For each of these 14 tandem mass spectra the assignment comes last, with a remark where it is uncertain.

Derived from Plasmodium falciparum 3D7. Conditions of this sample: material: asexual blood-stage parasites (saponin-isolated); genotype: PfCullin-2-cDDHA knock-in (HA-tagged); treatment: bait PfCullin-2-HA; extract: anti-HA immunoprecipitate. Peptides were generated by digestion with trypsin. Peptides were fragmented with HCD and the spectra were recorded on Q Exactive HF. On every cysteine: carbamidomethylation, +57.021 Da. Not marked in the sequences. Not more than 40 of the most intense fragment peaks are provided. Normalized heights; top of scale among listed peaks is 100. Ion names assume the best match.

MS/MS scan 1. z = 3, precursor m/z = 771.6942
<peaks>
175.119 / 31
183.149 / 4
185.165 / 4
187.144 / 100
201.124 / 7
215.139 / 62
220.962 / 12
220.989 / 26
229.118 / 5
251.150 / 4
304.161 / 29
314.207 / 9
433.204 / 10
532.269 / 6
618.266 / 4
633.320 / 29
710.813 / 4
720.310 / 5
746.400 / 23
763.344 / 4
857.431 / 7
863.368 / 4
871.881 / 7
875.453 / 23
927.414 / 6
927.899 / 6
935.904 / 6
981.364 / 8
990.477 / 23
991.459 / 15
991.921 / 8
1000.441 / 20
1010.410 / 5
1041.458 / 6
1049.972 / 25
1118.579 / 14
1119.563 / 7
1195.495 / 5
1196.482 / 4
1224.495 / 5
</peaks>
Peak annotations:
| m/z | ion |
|---|---|
| 175.119 | y(1) |
| 187.144 | a(2) |
| 201.124 | TV internal |
| 215.139 | b(2) |
| 229.118 | VE internal |
| 304.161 | y(2) |
| 314.207 | b(3) |
| 433.204 | y(3) |
| 532.269 | y(4) |
| 633.320 | y(5) |
| 710.813 | b(12)-H2O 2+ |
| 746.400 | y(6) |
| 857.431 | y(7)-H2O |
| 863.368 | y(14)-NH3 2+ |
| 871.881 | y(14) 2+ |
| 875.453 | y(7) |
| 927.414 | b(8)-NH3 |
| 935.904 | y(15) 2+ |
| 990.477 | y(8) |
| 991.921 | y(16)-NH3 2+ |
| 1000.441 | y(16) 2+ |
| 1041.458 | b(9)-NH3 |
| 1049.972 | y(17) 2+ |
| 1118.579 | y(9) |
| 1195.495 | b(10) |
Assignment: TLVEQCVNNDKDELTVEER plus a sodium ion in place of a proton (+21.982 Da), site not determined 0.90

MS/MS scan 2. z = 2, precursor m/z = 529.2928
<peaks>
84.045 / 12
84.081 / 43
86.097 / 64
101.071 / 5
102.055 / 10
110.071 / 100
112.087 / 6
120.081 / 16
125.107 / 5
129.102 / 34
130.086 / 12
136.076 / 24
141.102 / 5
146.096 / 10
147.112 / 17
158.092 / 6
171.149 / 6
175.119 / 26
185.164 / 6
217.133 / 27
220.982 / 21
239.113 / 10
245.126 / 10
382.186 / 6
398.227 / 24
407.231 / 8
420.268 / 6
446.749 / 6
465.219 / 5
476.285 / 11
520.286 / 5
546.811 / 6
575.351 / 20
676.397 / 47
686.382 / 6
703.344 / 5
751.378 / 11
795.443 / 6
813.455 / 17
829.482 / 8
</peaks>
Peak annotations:
| m/z | ion |
|---|---|
| 86.097 | imm L/I |
| 110.071 | imm H |
| 112.087 | imm R-NH3 |
| 120.081 | imm F |
| 146.096 | a(1) |
| 158.092 | y(1)-NH3 |
| 175.119 | y(1) |
| 217.133 | a(2) |
| 239.113 | HT internal |
| 245.126 | b(2) |
| 382.186 | b(3) |
| 398.227 | y(7)-H2O 2+ |
| 407.231 | y(7) 2+ |
| 465.219 | b(4)-H2O |
| 476.285 | y(4) |
| 520.286 | prec-H2O 2+ |
| 575.351 | y(5) |
| 676.397 | y(6) |
| 795.443 | y(7)-H2O |
| 813.455 | y(7) |
Assignment: [Delta:H(2)C(2)]-FAHTVITSR 0.85; or other 0.15

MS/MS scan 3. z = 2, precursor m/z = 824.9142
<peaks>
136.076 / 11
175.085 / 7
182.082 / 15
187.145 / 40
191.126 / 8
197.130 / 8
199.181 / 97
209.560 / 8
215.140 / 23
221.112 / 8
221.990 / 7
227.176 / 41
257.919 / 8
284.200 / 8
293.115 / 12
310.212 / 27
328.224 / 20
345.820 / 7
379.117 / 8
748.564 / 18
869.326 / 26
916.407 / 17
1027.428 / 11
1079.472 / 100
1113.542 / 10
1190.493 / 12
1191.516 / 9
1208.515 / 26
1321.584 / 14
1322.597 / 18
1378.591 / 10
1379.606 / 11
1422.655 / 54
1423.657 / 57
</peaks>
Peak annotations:
| m/z | ion |
|---|---|
| 136.076 | imm Y |
| 182.082 | y(1) |
| 187.145 | IT-CO internal |
| 197.130 | IT-H2O internal |
| 199.181 | a(2) |
| 215.140 | IT internal |
| 227.176 | b(2) |
| 293.115 | y(2)-H2O |
| 310.212 | b(3)-H2O |
| 328.224 | b(3) |
| 869.326 | y(6) |
| 1079.472 | y(8) |
| 1190.493 | y(9)-H2O |
| 1208.515 | y(9) |
| 1321.584 | y(10) |
| 1322.597 | y(10) M+1 |
| 1422.655 | y(11) |
| 1423.657 | y(11) M+1 |
Assignment: IITIEPLPFYEEY + a sodium ion in place of a proton (+21.982 Da) (site open) 0.90

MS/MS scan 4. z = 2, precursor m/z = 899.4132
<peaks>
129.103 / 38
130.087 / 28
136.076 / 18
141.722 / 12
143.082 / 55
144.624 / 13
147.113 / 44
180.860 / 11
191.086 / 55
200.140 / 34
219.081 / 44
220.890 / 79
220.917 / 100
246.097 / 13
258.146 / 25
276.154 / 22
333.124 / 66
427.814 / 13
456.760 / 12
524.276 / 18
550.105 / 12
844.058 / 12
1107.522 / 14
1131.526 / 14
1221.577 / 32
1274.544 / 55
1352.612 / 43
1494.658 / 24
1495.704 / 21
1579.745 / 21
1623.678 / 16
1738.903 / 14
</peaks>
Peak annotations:
| m/z | ion |
|---|---|
| 129.103 | y(1)-H2O |
| 130.087 | y(1)-NH3 |
| 147.113 | y(1) |
| 191.086 | a(2) |
| 219.081 | b(2) |
| 258.146 | y(2)-H2O |
| 276.154 | y(2) |
| 333.124 | b(3) |
| 524.276 | y(4) |
| 1107.522 | y(9) |
| 1221.577 | y(10) |
| 1274.544 | b(11) |
| 1352.612 | y(11) |
| 1579.745 | y(13) |
Assignment: SMNIMNSFLVDTFEK, carrying a sodium ion in place of a proton (+21.982 Da) at an undetermined site 0.90

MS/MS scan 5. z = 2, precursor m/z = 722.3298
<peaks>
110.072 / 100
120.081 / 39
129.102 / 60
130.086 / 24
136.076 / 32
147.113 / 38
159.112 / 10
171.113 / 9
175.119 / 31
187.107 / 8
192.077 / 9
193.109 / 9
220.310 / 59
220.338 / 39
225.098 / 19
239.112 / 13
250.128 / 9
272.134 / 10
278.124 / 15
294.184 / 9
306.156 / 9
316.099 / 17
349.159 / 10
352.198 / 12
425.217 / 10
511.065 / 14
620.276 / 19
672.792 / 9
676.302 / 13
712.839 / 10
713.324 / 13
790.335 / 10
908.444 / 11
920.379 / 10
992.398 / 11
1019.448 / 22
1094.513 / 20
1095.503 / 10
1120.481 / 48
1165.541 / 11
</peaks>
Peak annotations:
| m/z | ion |
|---|---|
| 110.072 | imm H |
| 120.081 | imm F |
| 129.102 | y(1)-H2O |
| 130.086 | y(1)-NH3 |
| 147.113 | y(1) |
| 159.112 | a(2) |
| 187.107 | b(2) |
| 225.098 | SH internal |
| 239.112 | HT internal |
| 294.184 | y(2) |
| 306.156 | b(3)-H2O |
| 425.217 | b(4) |
| 620.276 | y(10)-H2O 2+ |
| 672.792 | y(11) 2+ |
| 713.324 | prec-H2O 2+ |
| 790.335 | b(7) |
| 920.379 | y(7) |
| 1019.448 | y(8) |
Assignment: VSHTVEDCLSFK and a sodium ion in place of a proton (+21.982 Da), position not fixed by the fragments 0.90

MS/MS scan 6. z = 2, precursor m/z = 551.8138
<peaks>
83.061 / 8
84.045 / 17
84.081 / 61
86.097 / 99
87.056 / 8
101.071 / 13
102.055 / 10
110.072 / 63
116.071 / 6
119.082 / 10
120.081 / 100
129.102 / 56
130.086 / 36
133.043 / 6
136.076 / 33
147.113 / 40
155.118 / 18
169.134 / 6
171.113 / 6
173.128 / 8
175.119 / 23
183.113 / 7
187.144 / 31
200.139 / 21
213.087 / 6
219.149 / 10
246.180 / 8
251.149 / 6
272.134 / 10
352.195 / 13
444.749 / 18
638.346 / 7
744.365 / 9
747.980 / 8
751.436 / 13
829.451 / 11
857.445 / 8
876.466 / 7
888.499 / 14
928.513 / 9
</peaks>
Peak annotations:
| m/z | ion |
|---|---|
| 84.081 | imm K-NH3 |
| 86.097 | imm L/I |
| 110.072 | imm H |
| 129.102 | y(1)-H2O |
| 130.086 | y(1)-NH3 |
| 147.113 | y(1) |
| 187.144 | a(2) |
| 246.180 | y(2) |
| 251.149 | LH internal |
| 352.195 | b(3) |
| 444.749 | y(8) 2+ |
| 638.346 | y(6) |
| 744.365 | b(7) |
| 751.436 | y(7) |
| 829.451 | a(8) |
| 857.445 | b(8) |
| 888.499 | y(8) |
Assignment: TLHIDAAIVK with a sodium ion in place of a proton (+21.982 Da); the site is not settled 0.90

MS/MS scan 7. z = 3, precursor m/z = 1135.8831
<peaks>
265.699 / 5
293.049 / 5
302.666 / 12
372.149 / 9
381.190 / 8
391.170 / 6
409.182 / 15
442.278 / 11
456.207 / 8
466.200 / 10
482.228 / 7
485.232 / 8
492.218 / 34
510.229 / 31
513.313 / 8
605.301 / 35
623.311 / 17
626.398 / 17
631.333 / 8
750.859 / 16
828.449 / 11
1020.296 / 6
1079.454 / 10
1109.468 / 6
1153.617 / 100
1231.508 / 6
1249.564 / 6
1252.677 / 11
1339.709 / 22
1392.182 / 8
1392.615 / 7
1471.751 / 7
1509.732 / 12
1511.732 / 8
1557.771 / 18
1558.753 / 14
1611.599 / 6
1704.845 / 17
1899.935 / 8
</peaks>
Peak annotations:
| m/z | ion |
|---|---|
| 381.190 | a(4) |
| 391.170 | b(4)-H2O |
| 409.182 | b(4) |
| 442.278 | y(4) |
| 492.218 | b(5)-H2O |
| 510.229 | b(5) |
| 513.313 | y(5) |
| 605.301 | b(6)-H2O |
| 623.311 | b(6) |
| 626.398 | y(6) |
| 828.449 | y(8) |
| 1153.617 | y(11) |
| 1252.677 | y(12) |
| 1339.709 | y(13) |
| 1392.182 | y(26) 2+ |
| 1557.771 | y(15) |
| 1558.753 | y(29)-H2O 2+ |
| 1704.845 | y(16) |
Assignment: [Delta:H(2)C(2)]-SGTHTLPVEQGDMQGHFSMSVPVESDIAPVAR 0.40; or other 0.60

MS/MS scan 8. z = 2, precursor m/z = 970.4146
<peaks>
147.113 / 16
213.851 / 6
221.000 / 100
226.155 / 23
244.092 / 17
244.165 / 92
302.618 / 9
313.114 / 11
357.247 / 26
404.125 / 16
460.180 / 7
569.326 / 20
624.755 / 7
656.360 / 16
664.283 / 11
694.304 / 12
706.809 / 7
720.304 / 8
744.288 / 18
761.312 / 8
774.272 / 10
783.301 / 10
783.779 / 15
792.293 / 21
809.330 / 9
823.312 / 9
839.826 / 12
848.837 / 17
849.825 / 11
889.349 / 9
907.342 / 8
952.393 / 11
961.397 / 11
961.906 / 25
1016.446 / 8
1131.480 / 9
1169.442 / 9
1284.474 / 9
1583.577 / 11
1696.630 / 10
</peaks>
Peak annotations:
| m/z | ion |
|---|---|
| 147.113 | y(1) |
| 226.155 | y(2)-H2O |
| 244.092 | b(2) |
| 244.165 | y(2) |
| 357.247 | y(3) |
| 404.125 | b(3) |
| 569.326 | y(5) |
| 656.360 | y(6) |
| 664.283 | b(5) |
| 783.301 | b(13)-H2O 2+ |
| 783.779 | b(13)-NH3 2+ |
| 792.293 | b(13) 2+ |
| 809.330 | y(7) |
| 839.826 | b(14)-H2O 2+ |
| 848.837 | b(14) 2+ |
| 907.342 | y(8)-NH3 |
| 961.397 | prec-H2O 2+ |
| 961.906 | prec-NH3 2+ |
| 1016.446 | b(8) |
| 1131.480 | b(9) |
| 1284.474 | b(10) |
| 1583.577 | b(13) |
| 1696.630 | b(14) |
Assignment: NECFLSHKDDSPDLPK plus a calcium ion in place of two protons (+37.947 Da), site not determined 0.90

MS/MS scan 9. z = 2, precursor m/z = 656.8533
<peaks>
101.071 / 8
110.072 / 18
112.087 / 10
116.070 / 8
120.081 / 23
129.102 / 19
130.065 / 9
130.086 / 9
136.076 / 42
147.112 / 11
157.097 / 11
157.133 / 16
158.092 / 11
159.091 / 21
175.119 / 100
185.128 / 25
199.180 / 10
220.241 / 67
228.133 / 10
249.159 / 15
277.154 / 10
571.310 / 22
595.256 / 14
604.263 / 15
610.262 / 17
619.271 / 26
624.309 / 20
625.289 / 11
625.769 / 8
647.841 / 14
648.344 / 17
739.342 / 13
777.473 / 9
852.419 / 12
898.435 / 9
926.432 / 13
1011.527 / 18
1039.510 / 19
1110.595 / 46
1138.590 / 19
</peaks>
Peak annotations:
| m/z | ion |
|---|---|
| 101.071 | imm Q |
| 112.087 | imm R-NH3 |
| 136.076 | imm Y |
| 157.133 | a(2) |
| 158.092 | y(1)-NH3 |
| 175.119 | y(1) |
| 185.128 | b(2) |
| 624.309 | y(5) |
| 647.841 | prec-H2O 2+ |
| 648.344 | prec-H2O 2+ M+1 |
| 739.342 | y(6) |
| 852.419 | y(7) |
Assignment: AILYLN[Deamidated]TGYQR 0.80; or AILYLNTGYQ[Deamidated]R 0.10
Too few site-determining ions to place the modification firmly.

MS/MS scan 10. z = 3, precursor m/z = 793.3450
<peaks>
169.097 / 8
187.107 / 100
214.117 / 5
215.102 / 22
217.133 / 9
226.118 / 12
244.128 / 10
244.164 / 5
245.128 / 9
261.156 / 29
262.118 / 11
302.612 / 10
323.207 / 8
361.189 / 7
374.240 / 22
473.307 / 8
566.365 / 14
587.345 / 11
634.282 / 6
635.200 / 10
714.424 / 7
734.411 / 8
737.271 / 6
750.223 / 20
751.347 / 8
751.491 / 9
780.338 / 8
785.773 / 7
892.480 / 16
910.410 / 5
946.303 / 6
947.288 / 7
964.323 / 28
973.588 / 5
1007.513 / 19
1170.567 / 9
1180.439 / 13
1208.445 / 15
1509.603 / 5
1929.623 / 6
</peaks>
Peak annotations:
| m/z | ion |
|---|---|
| 187.107 | a(2) |
| 214.117 | NV internal |
| 215.102 | b(2) |
| 217.133 | PF-CO internal |
| 244.128 | y(2)-NH3 |
| 245.128 | PF internal |
| 261.156 | y(2) |
| 262.118 | FN internal |
| 361.189 | FNV internal |
| 374.240 | y(3) |
| 473.307 | y(4) |
| 587.345 | y(5) |
| 734.411 | y(6) |
| 892.480 | y(8) |
| 910.410 | y(16) 2+ |
| 946.303 | b(9)-H2O |
| 947.288 | b(9)-NH3 |
| 964.323 | b(9) |
| 1007.513 | y(9) |
| 1170.567 | y(10) |
| 1208.445 | b(11) |
Assignment: DVDDNGPNDPFYDGTFNVLNK + a sodium ion in place of a proton (+21.982 Da) (site open) 0.90

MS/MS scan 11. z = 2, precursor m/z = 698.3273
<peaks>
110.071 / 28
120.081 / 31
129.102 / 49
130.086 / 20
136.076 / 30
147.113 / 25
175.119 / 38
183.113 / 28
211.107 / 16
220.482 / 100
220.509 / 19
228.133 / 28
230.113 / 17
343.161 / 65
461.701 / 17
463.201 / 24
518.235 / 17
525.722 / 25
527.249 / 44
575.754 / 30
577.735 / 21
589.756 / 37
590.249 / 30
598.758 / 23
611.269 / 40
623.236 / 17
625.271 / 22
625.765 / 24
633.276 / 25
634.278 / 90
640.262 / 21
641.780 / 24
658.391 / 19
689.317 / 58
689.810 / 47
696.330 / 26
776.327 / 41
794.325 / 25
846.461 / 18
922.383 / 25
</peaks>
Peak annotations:
| m/z | ion |
|---|---|
| 129.102 | y(1)-H2O |
| 130.086 | y(1)-NH3 |
| 147.113 | y(1) |
| 211.107 | b(2)-NH3 |
| 228.133 | b(2) |
| 343.161 | b(3) |
| 461.701 | y(8)-H2O 2+ |
| 518.235 | y(9)-H2O 2+ |
| 527.249 | y(9) 2+ |
| 575.754 | y(10)-H2O 2+ |
| 623.236 | b(5) |
| 633.276 | y(11)-NH3 2+ |
| 641.780 | y(11) 2+ |
| 658.391 | y(6) |
| 689.317 | prec-H2O 2+ |
| 689.810 | prec-NH3 2+ |
| 922.383 | b(8) |
Assignment: LNDLEDALQQAK + a calcium ion in place of two protons (+37.947 Da) (site open) 0.90

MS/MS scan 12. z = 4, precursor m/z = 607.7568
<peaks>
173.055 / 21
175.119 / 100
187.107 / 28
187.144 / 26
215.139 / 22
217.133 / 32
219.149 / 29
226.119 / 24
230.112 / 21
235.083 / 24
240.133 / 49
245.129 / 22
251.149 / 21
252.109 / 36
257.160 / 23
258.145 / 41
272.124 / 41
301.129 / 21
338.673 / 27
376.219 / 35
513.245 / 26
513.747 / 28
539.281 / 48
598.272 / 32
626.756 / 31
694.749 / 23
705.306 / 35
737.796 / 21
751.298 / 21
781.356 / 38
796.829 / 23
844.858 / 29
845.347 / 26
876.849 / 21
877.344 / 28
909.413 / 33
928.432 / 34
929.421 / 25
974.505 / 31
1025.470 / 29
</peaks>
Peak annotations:
| m/z | ion |
|---|---|
| 173.055 | b(2) |
| 226.119 | y(5) 3+ |
| 257.160 | y(2)-H2O |
| 258.145 | y(2)-NH3 |
| 272.124 | b(3) |
| 338.673 | y(5) 2+ |
| 376.219 | y(3) |
| 539.281 | y(4) |
| 694.749 | b(12) 2+ |
| 751.298 | b(13) 2+ |
| 876.849 | b(15) 2+ |
| 877.344 | b(15) 2+ M+1 |
Assignment: GDVFTCSVM[Oxidation]HEALHNHYTQK with a calcium ion in place of two protons (+37.947 Da); the site is not settled 0.40; or other 0.60

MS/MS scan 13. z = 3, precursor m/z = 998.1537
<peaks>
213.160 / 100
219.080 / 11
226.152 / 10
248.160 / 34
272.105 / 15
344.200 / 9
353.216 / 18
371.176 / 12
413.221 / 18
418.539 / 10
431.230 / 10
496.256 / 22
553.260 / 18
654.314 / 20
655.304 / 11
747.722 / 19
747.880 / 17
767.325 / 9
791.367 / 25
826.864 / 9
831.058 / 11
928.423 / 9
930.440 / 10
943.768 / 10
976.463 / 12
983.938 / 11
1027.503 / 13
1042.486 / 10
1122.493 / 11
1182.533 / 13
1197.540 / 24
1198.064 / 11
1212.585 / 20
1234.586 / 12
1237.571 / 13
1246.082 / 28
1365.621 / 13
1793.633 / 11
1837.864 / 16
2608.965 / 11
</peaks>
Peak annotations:
| m/z | ion |
|---|---|
| 213.160 | b(2) |
| 219.080 | MS internal |
| 226.152 | PK internal |
| 248.160 | y(2) |
| 344.200 | b(3) |
| 413.221 | b(4)-H2O |
| 431.230 | b(4) |
| 654.314 | y(5) |
| 791.367 | y(6) |
| 928.423 | y(7) |
| 1042.486 | y(8) |
| 1197.540 | y(20) 2+ |
| 1212.585 | y(10) |
| 1237.571 | y(21)-NH3 2+ |
| 1246.082 | y(21) 2+ |
| 1837.864 | b(17) |
Assignment: VIMSAPPKDDTPIYVMGINHHQYDTK with a sodium ion in place of a proton (+21.982 Da) (unlocalised) 0.40; or other 0.60

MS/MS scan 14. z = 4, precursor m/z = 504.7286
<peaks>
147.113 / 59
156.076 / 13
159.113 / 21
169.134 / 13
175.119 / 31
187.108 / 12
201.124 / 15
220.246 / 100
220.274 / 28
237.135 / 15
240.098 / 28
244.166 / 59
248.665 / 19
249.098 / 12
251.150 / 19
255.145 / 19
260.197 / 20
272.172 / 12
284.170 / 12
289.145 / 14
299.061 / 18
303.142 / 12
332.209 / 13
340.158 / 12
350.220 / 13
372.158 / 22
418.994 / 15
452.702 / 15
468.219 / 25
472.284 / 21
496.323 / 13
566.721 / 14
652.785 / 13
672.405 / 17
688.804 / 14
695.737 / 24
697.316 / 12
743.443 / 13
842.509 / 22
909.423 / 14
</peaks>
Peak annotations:
| m/z | ion |
|---|---|
| 147.113 | y(1) |
| 240.098 | b(2)-NH3 |
| 248.665 | y(4) 2+ |
| 260.197 | y(2) |
| 303.142 | b(5)-H2O 2+ |
| 340.158 | b(3)-H2O |
| 350.220 | IHV internal |
| 468.219 | b(4)-H2O |
| 496.323 | y(4) |
| 566.721 | b(10) 2+ |
| 652.785 | y(11)-H2O 2+ |
| 695.737 | b(12)-NH3 2+ |
Assignment: QQTQHAVEGDCDIHVLK, carrying a calcium ion in place of two protons (+37.947 Da) at an undetermined site 0.40; or other 0.60